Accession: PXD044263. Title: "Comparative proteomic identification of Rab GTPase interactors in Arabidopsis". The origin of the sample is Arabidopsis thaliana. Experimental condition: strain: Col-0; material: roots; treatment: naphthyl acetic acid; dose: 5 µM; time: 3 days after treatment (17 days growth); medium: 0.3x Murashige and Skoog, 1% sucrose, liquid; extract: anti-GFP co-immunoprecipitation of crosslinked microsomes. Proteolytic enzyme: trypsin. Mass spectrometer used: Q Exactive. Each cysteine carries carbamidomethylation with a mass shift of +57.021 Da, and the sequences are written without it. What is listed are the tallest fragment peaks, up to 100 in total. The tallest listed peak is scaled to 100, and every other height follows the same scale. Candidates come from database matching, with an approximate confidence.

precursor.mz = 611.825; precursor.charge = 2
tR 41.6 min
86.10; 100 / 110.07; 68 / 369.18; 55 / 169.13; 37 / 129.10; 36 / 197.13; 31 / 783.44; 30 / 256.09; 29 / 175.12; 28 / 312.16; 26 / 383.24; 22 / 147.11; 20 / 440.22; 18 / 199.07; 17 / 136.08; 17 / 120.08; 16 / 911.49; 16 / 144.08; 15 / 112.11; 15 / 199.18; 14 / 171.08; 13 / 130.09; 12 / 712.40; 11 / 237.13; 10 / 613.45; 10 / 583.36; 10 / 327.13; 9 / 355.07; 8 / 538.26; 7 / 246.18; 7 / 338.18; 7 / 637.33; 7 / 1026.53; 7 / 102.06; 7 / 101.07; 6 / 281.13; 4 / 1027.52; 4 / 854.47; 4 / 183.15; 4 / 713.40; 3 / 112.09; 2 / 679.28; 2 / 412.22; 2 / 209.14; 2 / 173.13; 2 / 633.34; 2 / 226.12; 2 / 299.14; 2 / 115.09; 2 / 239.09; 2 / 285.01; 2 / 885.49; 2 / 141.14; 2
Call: [Delta:H(2)C(2)]-LGDGAAESLHVK
Confidence in the match: probable
Modified residues: an acetaldehyde adduct on the N-terminus
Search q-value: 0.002
Neutral mass: 1221.635 Da
Order taken from the database: L1-G2, S8-L9
Fragment matches: 147.11 = y(1) | 246.18 = y(2) | 383.24 = y(3) | 583.36 = y(5) | 712.40 = y(6) | 783.44 = y(7) | 854.47 = y(8) | 911.49 = y(9) | 1026.53 = y(10) | 197.13 = b(2) | 312.16 = b(3) | 369.18 = b(4) | 440.22 = b(5) | 129.10 = y(1)-H2O | 130.09 = y(1)-NH3 | 112.11 = a(1) | 169.13 = a(2) | 209.14 = int(HV-CO) | 237.13 = int(HV) | 338.18 = int(SLH) | 86.10 = imm(L/I) | 102.06 = imm(E) | 110.07 = imm(H)